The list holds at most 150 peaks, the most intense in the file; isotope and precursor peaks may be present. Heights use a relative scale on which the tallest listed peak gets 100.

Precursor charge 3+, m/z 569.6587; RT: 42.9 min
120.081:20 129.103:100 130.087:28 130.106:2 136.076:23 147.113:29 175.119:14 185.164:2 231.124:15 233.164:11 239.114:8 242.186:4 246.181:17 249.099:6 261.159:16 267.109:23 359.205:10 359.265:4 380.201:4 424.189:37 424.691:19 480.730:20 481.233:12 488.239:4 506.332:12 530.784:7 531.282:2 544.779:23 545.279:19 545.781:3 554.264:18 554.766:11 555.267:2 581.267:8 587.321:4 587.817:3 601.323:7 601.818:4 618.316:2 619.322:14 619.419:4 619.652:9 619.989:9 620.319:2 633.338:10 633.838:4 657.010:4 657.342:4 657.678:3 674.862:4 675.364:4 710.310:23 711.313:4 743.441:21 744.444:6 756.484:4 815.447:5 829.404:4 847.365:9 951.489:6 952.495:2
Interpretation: LKHESQVEHIFLVK - secure
PTMs: none | Formula: C79H127N21O21 | Error: +1.6 ppm | Explained intensity: 41% | Bonds covered: 7 of 13 | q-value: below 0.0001 | Observed mass: 1705.954 Da | Residues the ladder does not order: L1-K2, H3-E8
Peak assignments: 120.081 [immonium F] | 129.103 [y1-H2O] | 130.087 [y1-NH3] | 130.106 [y1-H2O iso1] | 147.113 [y1] | 242.186 [b2] | 246.181 [y2] | 359.265 [y3] | 506.332 [y4] | 544.779 [b9++] | 545.279 [b9++ iso1] | 545.781 [b9++ iso2] | 601.323 [b10++] | 619.419 [y5] | 674.862 [b11++] | 675.364 [b11++ iso1] | 756.484 [y6] | 951.489 [b8] | 952.495 [b8 iso1]

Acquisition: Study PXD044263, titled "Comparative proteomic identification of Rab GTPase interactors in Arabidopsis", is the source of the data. Organism(s): Arabidopsis thaliana. Experimental condition: strain: Col-0; material: roots; treatment: naphthyl acetic acid; dose: 5 µM; time: 3 days after treatment (17 days growth); medium: 0.3x Murashige and Skoog, 1% sucrose, liquid; extract: anti-GFP co-immunoprecipitation of crosslinked microsomes. The sample was digested using trypsin. Acquired on Q Exactive.